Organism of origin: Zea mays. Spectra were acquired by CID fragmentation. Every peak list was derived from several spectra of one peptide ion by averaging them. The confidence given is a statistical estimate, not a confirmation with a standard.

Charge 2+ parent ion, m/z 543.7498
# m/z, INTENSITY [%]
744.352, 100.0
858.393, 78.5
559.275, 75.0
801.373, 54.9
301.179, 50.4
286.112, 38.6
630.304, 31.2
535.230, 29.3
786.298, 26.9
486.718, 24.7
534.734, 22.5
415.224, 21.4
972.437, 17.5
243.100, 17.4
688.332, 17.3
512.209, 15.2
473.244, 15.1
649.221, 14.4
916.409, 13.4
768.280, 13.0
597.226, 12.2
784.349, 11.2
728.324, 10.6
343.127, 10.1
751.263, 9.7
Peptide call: GGGGGGGGASGNPGK
Conf.: 99%
Modified residues: none
Molecular formula: C41H67N17O18
Calculated monoisotopic mass: 1085.4850 Da
Bonds covered: 8 of 14
Annotation: int. GGGA at 243.100 | b5 at 286.112 | y3 at 301.179 | b6 at 343.127 | y4 at 415.224 | y13^2+ at 486.718 | p-18^2+ at 534.734 | p-17^2+ at 535.230 | y6 at 559.275 | b10-18 at 597.226 | y7 at 630.304 | y9 at 744.352 | b12-18 at 768.280 | y10-17 at 784.349 | b12 at 786.298 | y10 at 801.373 | y11 at 858.393 | y13 at 972.437